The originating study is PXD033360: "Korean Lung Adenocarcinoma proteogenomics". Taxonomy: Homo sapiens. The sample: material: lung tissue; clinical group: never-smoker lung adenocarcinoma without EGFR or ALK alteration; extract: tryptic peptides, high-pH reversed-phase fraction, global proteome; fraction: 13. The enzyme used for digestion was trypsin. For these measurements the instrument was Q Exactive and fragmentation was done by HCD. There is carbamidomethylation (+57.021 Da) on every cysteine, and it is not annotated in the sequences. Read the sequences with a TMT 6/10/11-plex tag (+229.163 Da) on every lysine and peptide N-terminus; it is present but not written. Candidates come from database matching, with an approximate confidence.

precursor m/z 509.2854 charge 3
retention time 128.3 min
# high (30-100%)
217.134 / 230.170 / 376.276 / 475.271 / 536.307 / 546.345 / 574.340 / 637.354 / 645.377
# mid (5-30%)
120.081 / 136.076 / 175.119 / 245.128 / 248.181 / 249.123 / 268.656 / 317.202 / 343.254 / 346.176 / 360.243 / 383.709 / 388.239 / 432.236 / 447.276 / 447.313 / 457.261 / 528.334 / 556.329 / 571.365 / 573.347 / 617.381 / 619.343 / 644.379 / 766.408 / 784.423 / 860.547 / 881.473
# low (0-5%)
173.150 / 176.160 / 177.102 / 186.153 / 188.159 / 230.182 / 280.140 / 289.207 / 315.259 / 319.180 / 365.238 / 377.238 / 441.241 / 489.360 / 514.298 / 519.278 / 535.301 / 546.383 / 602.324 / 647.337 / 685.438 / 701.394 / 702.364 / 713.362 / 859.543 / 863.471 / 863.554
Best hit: SASVAPFTCK (prob. 99%)
Formula: C62[13C]8H114N14[15N]2O19S | Monoisotopic mass: 1524.8376 Da | Intensity explained: 86% | Cleavages seen: 9 of 9 | Species: Homo sapiens
Ion assignments: 574.34 b4 | 645.38 b5 | 475.27 b3 | 637.35 y3 | 376.28 y1 | 230.17 whole tag | 536.31 y2 | 546.35 a4 | 217.13 internal PF-CO | 784.42 y4 | 457.26 b3-H2O | 120.08 Imm-F | 388.24 b2 | 556.33 b4-H2O | 245.13 internal PF | 881.47 y5 | 432.24 y5-H2O++ | 447.28 a3 | 317.20 b1 | 617.38 a5 | 766.41 y4-H2O | 383.71 y4-H2O++ | 360.24 a2 | 268.66 y2++ | 249.12 internal FT | 346.18 internal PFT | 619.34 y3-H2O | 863.47 y5-H2O | 319.18 y3++ | 519.28 y2-NH3 | 441.24 y5++ | 289.21 a1